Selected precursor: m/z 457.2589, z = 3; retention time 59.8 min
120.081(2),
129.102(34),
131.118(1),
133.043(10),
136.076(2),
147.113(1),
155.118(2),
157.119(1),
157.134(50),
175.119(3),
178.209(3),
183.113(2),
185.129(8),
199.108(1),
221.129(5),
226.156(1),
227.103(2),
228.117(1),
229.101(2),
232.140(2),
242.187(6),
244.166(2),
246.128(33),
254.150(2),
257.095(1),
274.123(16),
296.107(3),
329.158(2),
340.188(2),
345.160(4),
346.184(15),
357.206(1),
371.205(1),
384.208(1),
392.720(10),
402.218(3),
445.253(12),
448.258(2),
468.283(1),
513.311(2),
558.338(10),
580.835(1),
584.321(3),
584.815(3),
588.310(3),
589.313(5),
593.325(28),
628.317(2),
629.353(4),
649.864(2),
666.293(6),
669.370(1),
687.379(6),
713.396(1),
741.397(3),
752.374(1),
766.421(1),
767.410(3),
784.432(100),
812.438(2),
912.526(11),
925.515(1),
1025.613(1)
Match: ALC(+57.02)LKPELVNGR
Est. probability: 0.50
Not ruled out: ALC(+57.02)LKPEIVNGR (0.50)
Observed mass: 1368.755 Da
Peak labels for the first candidate: {"133.043": "Imm-C(cam)", "157.134": "a2", "175.119": "y1", "185.129": "b2", "199.108": "int(PE-CO)", "226.156": "int(KP)", "227.103": "int(PE)", "232.140": "y2", "242.187": "int(LK)", "246.128": "int(LC(+57.02)-CO)", "274.123": "int(LC(+57.02))", "329.158": "y3-NH3", "340.188": "int(PEL)", "345.160": "b3", "346.184": "y3", "384.208": "y7-NH3(2+)", "392.720": "y7(2+)", "402.218": "int(C(+57.02)LK)", "445.253": "y4", "448.258": "y8-NH3(2+)", "468.283": "int(LKPE)", "513.311": "y9(2+)", "558.338": "y5", "584.321": "y10-H2O(2+)", "584.815": "y10-NH3(2+)", "593.325": "y10(2+)", "649.864": "y11(2+)", "669.370": "y6-H2O", "687.379": "y6", "766.421": "y7-H2O", "767.410": "y7-NH3", "784.432": "y7", "812.438": "b7", "912.526": "y8", "925.515": "b8", "1025.613": "y9"}

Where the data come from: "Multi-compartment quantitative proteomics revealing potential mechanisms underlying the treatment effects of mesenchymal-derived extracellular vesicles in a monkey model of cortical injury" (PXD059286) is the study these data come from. Taxonomy: Macaca mulatta. Recorded for this sample: material: depleted plasma; health: cortical injury of primary motor cortex; time: 14 days after injury (before second infusion). Enzymatic digestion was performed using trypsin. Mass spectrometer: Orbitrap Fusion Lumos. Fragmentation method: HCD.